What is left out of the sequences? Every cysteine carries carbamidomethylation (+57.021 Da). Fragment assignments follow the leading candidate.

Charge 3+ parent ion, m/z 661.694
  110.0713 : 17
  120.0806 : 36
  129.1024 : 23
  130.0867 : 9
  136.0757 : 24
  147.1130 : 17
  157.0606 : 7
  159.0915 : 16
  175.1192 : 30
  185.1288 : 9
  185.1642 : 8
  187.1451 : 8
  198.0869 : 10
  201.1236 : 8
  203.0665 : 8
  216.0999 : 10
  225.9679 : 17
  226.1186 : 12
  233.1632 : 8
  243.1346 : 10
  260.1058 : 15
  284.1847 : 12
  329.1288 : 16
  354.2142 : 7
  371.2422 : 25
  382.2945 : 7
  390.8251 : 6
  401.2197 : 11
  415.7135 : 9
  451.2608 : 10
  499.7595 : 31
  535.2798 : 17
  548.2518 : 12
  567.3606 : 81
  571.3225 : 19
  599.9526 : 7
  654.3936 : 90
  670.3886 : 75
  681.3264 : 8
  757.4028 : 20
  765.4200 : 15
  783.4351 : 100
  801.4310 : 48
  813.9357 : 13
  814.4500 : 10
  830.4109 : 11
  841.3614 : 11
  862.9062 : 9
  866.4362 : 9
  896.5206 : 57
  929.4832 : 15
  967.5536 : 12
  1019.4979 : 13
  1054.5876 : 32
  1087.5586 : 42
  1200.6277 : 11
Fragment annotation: 175.1192 = y1, 185.1288 = internal AL, 198.0869 = internal QS-H2O, 203.0665 = internal DS, 216.0999 = internal QS, 243.1346 = internal LE, 260.1058 = internal MQ, 284.1847 = y5²⁺, 354.2142 = y3-NH3, 371.2422 = y3, 401.2197 = b7²⁺, 499.7595 = b9-H2O²⁺, 535.2798 = b10-H2O²⁺, 567.3606 = y5, 571.3225 = b5, 654.3936 = y6, 670.3886 = b6, 765.4200 = y7-H2O, 783.4351 = y7, 801.4310 = b7, 896.5206 = y8, 929.4832 = b8, 967.5536 = y9, 1054.5876 = y10, 1087.5586 = b10, 1200.6277 = b11
Rank 1: LRDSVVMQSALESPVPVR, probability 99%
Backbone bonds with an ion: 11 of 17 | Observed mass: 1982.060 Da | Stretches of unproven order: L1-V5, P14-V15, P16-V17

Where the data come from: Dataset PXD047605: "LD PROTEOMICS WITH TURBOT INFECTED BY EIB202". Material from Scophthalmus maximus was analysed. The protein sample was treated with trypsin for digestion. Which instrument and fragmentation? Q Exactive HF and HCD.